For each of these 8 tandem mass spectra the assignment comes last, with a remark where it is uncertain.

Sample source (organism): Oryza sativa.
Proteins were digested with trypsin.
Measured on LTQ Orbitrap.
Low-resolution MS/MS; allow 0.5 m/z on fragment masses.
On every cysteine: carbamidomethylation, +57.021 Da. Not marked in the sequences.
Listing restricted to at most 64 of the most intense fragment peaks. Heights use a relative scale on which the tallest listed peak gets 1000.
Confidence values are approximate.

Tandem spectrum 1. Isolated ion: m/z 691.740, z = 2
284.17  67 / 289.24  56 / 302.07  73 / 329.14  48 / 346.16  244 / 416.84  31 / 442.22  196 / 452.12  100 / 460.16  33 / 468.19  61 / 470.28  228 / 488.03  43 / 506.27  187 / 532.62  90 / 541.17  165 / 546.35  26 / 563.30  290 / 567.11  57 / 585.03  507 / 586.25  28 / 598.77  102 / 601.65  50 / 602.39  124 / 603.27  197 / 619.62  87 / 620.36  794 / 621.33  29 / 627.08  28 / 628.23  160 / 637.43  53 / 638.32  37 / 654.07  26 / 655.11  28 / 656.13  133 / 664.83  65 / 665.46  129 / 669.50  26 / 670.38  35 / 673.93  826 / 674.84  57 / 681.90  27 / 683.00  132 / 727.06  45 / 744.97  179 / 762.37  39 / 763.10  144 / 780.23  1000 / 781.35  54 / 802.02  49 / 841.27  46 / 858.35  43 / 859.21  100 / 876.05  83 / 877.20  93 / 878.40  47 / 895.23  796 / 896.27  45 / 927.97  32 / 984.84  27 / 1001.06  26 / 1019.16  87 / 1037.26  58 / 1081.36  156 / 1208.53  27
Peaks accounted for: {"b3-H2O": 284.17, "y2": 289.24, "b3": 302.07, "y3-NH3": 329.14, "y3": 346.16, "a4": 460.16, "b4-H2O": 470.28, "y4": 506.27, "y9^2": 541.17, "y5": 563.30, "b5-H2O": 585.03, "y10^2": 598.77, "b5": 603.27, "y6": 620.36, "y6+i": 621.33, "p-H2O^2": 683.00, "b6": 763.10, "y7": 780.23, "y7+i": 781.35, "b8-H2O": 859.21, "b8": 877.20, "y8": 895.23, "y8+i": 896.27, "b9-H2O": 1019.16, "b9": 1037.26, "y9": 1081.36, "b11": 1208.53}
Candidate: EGDWDCGGCGNR - secure
PTMs: only the fixed ones | Chemical formula: C52H75N19O22S2 | Bond coverage: 10 of 11 | Observed mass: 1381.465 Da

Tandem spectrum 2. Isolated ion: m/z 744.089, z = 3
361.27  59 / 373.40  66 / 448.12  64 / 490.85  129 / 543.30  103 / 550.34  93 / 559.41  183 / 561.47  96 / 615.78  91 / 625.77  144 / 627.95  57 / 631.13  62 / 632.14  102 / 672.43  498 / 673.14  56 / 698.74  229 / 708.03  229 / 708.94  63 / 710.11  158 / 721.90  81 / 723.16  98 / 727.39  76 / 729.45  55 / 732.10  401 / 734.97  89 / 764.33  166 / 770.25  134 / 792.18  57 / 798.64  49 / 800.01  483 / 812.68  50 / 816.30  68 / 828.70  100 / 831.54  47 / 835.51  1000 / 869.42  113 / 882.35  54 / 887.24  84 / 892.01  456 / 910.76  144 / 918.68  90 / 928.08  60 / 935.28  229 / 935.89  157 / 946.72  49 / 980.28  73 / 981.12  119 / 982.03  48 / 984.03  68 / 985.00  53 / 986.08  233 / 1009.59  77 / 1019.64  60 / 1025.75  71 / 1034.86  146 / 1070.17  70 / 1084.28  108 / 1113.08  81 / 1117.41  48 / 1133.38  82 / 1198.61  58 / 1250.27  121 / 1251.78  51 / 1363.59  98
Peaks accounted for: {"b5": 448.12, "y8^2": 490.85, "y9^2": 559.41, "y10^2": 615.78, "b13^2": 625.77, "b7": 632.14, "y11^2": 672.43, "y12^2": 708.03, "b15-H2O^2": 721.90, "y13^2": 764.33, "y6": 770.25, "y14^2": 800.01, "b9": 816.30, "y15^2": 835.51, "b10": 887.24, "y16^2": 892.01, "y17^2": 935.28, "y8": 980.28, "b19-H2O^2": 984.03, "y18^2": 986.08, "y9": 1117.41}
Candidate: SGDTSLAAIALLHPIQWPLAR - secure
PTMs: none | Chemical formula: C102H164N28O28 | Bond coverage: 12 of 20 | Observed mass: 2229.245 Da

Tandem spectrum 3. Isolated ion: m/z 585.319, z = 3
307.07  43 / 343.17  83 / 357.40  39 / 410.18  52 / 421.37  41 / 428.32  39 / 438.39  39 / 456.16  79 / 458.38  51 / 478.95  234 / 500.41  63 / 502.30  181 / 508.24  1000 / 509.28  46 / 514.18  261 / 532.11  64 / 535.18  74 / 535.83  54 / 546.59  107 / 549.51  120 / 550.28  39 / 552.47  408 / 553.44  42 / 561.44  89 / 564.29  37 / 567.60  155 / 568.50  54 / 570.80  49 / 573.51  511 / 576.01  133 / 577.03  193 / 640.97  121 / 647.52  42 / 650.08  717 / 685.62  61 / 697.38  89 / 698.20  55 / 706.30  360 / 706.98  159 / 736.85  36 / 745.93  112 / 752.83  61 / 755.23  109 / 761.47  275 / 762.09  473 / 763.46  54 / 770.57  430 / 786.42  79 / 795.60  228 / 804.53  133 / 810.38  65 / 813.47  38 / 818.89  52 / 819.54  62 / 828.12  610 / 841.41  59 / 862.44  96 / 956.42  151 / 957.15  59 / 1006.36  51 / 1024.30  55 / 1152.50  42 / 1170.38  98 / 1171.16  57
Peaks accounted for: {"b3": 343.17, "b4": 456.16, "y8^2": 458.38, "y14^3": 514.18, "y15^3": 552.47, "y5": 561.44, "y11-H2O^2": 577.03, "y12-H2O^2": 640.97, "y12^2": 650.08, "y13-H2O^2": 697.38, "y13^2": 706.30, "b14-H2O^2": 745.93, "b14^2 or y7": 755.23, "y14-H2O^2": 761.47, "y14^2": 770.57, "b15-H2O^2": 795.60, "b15^2": 804.53, "y15^2": 828.12, "y11": 1170.38}
Candidate: VDQLKPGTCGHTLTVK - secure
PTMs: only the fixed ones | Chemical formula: C75H128N22O24S | Bond coverage: 8 of 15 | Observed mass: 1752.935 Da

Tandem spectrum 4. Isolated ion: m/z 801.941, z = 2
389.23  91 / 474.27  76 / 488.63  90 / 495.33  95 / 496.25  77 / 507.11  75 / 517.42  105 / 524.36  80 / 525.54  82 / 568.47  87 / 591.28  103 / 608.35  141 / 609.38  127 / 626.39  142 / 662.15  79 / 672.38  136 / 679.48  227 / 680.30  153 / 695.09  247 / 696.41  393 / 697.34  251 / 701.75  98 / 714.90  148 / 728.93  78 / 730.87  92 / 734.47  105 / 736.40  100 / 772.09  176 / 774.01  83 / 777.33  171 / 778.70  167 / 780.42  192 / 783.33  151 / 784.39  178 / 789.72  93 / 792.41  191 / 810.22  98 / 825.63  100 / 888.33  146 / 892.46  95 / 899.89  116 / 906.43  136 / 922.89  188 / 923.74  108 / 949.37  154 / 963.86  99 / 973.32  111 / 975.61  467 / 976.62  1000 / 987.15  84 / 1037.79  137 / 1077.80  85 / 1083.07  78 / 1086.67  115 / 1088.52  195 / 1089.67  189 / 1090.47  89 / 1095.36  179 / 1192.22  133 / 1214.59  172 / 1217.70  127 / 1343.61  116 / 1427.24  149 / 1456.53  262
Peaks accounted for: {"y3": 389.23, "y4": 517.42, "b13^2": 728.93, "y6": 777.33, "y7": 892.46, "b9": 973.32, "b10": 1086.67, "b11": 1214.59, "b12": 1343.61, "b13": 1456.53}
Candidate: VVLVDNADFLKELQ - probable
PTMs: none | Chemical formula: C73H119N17O23 | Bond coverage: 7 of 13 | Observed mass: 1601.867 Da

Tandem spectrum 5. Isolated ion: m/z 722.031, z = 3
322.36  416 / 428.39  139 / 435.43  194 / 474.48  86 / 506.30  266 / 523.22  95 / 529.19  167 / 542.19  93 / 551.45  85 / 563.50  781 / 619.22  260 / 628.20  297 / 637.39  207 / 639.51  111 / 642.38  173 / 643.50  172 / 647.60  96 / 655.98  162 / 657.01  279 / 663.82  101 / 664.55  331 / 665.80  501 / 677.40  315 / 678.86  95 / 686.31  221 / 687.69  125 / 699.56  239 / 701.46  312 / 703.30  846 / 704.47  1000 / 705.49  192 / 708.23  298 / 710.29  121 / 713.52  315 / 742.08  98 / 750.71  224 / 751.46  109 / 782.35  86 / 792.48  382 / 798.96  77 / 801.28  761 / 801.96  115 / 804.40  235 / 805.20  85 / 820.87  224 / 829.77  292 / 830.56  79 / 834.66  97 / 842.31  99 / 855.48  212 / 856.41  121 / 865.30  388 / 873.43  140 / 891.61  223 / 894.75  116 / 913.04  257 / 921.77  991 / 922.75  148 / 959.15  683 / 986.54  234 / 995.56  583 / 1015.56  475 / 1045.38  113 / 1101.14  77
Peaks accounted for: {"y2": 322.36, "y3": 435.43, "y4": 506.30, "b9^2": 551.45, "y5": 563.50, "b11^2": 637.39, "b12-H2O^2": 657.01, "y6": 664.55, "b12^2": 665.80, "y7-NH3": 704.47, "y7-NH3+i": 705.49, "b13-H2O^2": 713.52, "b14-H2O^2": 742.08, "b15-H2O^2": 792.48, "y8": 834.66, "y9": 891.61, "b18-H2O^2": 913.04, "b19^2": 995.56}
Candidate: DRDDWINSVTAGLGTGALFR - uncertain / DRDDWINSVTAGIGTGALFR - uncertain
Observed mass: 2163.071 Da

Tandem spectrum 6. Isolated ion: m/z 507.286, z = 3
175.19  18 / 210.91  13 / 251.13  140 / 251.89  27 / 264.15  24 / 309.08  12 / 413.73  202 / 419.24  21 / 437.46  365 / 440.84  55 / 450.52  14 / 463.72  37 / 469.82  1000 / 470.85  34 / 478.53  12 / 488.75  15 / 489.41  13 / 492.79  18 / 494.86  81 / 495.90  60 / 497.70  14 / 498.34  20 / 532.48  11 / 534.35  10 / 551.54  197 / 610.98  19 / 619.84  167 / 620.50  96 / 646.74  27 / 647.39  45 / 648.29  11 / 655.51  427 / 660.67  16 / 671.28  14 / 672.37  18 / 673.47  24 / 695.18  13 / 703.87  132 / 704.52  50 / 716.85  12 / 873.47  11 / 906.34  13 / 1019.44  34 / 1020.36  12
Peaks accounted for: {"y4^2": 251.13, "b3-H2O": 264.15, "y11^3": 413.73, "b4": 419.24, "y8^2 or y12^3": 437.46, "y13^3": 469.82, "y9^2": 494.86, "y10^2": 551.54, "y11^2": 619.84, "b6": 647.39, "b6+i": 648.29, "y12^2": 655.51, "b13^2": 673.47, "y13^2": 703.87, "b10": 1019.44, "b10+i": 1020.36}
Candidate: LPAHIDTGVDGLRR - secure
PTMs: none | Chemical formula: C65H110N22O20 | Bond coverage: 8 of 13 | Species: Oryza sativa | Observed mass: 1518.836 Da

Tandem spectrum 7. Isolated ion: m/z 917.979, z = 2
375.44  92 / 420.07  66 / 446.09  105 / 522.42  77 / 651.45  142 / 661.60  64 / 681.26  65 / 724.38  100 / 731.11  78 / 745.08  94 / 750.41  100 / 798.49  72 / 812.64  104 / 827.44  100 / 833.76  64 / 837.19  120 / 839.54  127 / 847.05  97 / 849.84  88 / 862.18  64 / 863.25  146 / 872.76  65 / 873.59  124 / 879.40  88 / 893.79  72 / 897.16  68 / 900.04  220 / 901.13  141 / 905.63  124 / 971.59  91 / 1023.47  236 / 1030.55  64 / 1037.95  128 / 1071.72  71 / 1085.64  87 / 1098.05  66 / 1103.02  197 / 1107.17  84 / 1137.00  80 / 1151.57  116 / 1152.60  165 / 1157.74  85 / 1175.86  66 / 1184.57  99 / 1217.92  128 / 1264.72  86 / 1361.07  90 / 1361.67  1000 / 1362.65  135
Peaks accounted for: {"b3": 375.44, "y4": 522.42, "y5": 651.45, "y12^2": 681.26, "b7-NH3": 724.38, "y13^2": 731.11, "y6": 750.41, "b8": 812.64, "y8": 1023.47, "b10": 1085.64, "y10": 1151.57, "b11": 1184.57, "y11": 1264.72, "y12": 1361.67, "y12+i": 1362.65}
Candidate: FINVPIGASWVEVTM(+15.99)R - secure
PTMs: oxidation on M15 | Chemical formula: C84H131N21O23S | Bond coverage: 8 of 15 | Observed mass: 1833.943 Da

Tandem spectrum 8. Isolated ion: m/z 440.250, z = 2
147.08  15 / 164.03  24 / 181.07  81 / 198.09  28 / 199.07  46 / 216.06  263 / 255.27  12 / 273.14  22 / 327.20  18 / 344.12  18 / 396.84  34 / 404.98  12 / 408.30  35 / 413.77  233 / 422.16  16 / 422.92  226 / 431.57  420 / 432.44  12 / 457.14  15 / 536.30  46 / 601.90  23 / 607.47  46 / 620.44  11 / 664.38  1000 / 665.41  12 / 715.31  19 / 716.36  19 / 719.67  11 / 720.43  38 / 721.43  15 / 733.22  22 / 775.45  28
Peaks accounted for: {"y1": 147.08, "b2-H2O": 198.09, "b2-NH3": 199.07, "b2": 216.06, "b3": 273.14, "b4": 344.12, "y7^2": 396.84, "p-H2O^2": 431.57, "y4": 536.30, "y5": 607.47, "y6": 664.38, "y6+i": 665.41, "b7": 733.22, "y7-NH3": 775.45}
Candidate: SQGAIYLK - secure
PTMs: none | Chemical formula: C40H66N10O12 | Bond coverage: 5 of 7 | Observed mass: 878.485 Da